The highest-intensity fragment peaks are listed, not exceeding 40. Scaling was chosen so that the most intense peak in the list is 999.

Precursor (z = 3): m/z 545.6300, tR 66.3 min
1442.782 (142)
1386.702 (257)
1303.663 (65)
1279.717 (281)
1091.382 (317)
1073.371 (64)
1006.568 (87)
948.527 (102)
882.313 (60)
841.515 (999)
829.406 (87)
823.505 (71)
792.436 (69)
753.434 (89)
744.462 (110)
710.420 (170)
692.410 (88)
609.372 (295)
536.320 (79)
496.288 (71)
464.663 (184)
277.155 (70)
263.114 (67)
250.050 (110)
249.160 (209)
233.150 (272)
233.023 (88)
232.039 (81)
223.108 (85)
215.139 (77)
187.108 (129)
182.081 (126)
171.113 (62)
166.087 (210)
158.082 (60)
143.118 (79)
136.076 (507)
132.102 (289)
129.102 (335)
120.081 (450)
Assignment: DVDIRKDLYANTVL (0.60)
Matched peaks: imm Y 136.08, y1 132.10, b12-H2O 1386.70, a2 187.11, b11 1303.66

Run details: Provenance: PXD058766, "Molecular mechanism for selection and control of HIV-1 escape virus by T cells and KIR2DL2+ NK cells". Organisms in this study: Homo sapiens and Human immunodeficiency virus 1. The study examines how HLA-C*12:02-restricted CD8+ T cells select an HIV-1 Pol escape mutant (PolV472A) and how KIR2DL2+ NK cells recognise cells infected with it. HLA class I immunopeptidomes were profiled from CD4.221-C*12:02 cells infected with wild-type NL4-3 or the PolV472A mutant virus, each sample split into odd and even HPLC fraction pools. Protease digestion: not performed. Instrument | Q Exactive HF.